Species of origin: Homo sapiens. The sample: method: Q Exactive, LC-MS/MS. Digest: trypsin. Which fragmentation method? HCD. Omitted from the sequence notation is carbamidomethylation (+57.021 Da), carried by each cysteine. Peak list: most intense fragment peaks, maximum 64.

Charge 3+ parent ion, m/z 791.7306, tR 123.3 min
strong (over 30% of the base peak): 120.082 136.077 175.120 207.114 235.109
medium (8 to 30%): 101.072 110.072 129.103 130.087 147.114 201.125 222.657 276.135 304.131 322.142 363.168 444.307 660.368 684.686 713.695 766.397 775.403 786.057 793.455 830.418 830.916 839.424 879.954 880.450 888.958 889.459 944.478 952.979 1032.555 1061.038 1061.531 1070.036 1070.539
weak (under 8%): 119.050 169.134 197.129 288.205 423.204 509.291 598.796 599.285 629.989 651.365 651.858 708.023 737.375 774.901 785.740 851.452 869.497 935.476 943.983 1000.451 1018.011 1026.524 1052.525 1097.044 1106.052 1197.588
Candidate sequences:
- YASFQVENDQERFLSDLRR - very strong, 99%
Elemental formula: C103H157N31O34; Calculated monoisotopic mass: 2372.1509 Da; Precursor mass error: +8.0 ppm; Intensity explained: 81%; Bond coverage: 10 of 18; Taxon: Homo sapiens; Order not fixed by the main ion series: N8-D9, Q10-D16, L17-R18
Explained peaks: 101.07 [immonium Q], 120.08 [immonium F], 136.08 [immonium Y], 175.12 [y1+], 201.13 [internal LS], 207.11 [a2+], 222.66 [y3++], 235.11 [b2+], 276.14 [internal FQ], 304.13 [b3-H2O+], 322.14 [b3+], 363.17 [internal SFQ], 444.31 [y3+], 651.37 [y10-H2O++], 651.86 [y10-NH3++], 660.37 [y10++], 684.69 [y16+++], 713.70 [y17+++], 737.38 [y18+++], 774.90 [y12++], 775.40 [y12++ isotope], 786.06 [p-NH3+++], 830.42 [y13-H2O++], 830.92 [y13-NH3++], 839.42 [y13++], 879.95 [y14-H2O++], 880.45 [y14-NH3++], 888.96 [y14++], 889.46 [y14++ isotope], 943.98 [y15-H2O++], 944.48 [y15-NH3++], 952.98 [y15++], 1018.01 [y16-NH3++], 1026.52 [y16++], 1061.04 [y17-H2O++], 1061.53 [y17-NH3++], 1070.04 [y17++], 1070.54 [y17++ isotope], 1097.04 [y18-NH3++]